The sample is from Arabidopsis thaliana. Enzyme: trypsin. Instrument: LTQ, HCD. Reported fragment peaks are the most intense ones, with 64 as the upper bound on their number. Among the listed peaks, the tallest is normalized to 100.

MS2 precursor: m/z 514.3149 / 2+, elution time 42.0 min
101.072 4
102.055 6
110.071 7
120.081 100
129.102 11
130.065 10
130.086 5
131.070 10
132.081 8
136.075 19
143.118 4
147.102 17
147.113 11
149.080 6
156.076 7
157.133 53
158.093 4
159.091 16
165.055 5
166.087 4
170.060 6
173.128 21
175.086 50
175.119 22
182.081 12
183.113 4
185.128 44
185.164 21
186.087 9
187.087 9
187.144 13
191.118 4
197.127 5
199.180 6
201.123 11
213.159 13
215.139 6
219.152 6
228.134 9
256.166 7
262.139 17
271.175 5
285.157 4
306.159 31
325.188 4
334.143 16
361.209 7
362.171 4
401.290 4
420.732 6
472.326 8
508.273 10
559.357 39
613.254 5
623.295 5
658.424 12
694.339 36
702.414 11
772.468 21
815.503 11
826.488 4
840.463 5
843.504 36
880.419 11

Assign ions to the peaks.
a2 (157.13); y1-17 (158.09); y1 (175.12); b2 (185.13); b3 (256.17); y2-17 (271.18); internal ANV (285.16); y3 (401.29); y4 (472.33); y5 (559.36); y6 (658.42); y7 (772.47); y8-17 (826.49); y8 (843.50)

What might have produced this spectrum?
1) ALANVSALLR	0.99

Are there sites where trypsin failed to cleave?
Zero.

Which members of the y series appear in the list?
y1, y3, y4, y5, y6, y7 and y8.

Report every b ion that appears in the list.
b2 and b3.

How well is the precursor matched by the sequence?
Calculated m/z 514.3166 implies an error of -3.2 ppm.